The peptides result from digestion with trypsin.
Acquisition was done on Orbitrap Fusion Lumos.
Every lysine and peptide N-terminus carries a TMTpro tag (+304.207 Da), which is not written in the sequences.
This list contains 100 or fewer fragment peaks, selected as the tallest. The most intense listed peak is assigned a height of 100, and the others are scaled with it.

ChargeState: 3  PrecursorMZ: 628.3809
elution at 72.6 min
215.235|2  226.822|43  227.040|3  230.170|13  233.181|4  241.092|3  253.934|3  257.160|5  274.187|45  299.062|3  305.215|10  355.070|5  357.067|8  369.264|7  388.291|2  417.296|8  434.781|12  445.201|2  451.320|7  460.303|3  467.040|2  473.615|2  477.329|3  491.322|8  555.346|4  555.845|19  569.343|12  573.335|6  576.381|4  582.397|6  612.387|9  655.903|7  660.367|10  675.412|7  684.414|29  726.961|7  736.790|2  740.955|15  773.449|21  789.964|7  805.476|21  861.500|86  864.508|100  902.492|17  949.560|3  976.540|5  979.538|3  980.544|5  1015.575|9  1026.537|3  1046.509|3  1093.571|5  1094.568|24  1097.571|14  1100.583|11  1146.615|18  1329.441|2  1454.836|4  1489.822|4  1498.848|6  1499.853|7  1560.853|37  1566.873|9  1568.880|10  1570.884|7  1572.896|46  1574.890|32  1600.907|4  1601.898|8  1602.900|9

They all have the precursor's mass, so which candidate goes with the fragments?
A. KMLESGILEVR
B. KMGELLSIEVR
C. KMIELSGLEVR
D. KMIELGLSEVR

Answer: C, KMIELSGLEVR.

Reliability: secure, 99%
Ion assignments: 274.187: y(2) +VR, 573.335: y(5) +GLE, 660.367: y(6) +S, 773.449: y(7) +L, 902.492: y(8) +E, 1015.575: y(9) +I, 1146.615: y(10) +M, 369.264: b(1)++ +K, 434.781: b(2)++ +M, 491.322: b(3)++ +I, 555.845: b(4)++ +E, 612.387: b(5)++ +L, 655.903: b(6)++ +S, 684.414: b(7)++ +G, 740.955: b(8)++ +L, 805.476: b(9)++ +E, 257.160: y(2)-NH3, 675.412: b(7)-H2O++, 305.215: intact tag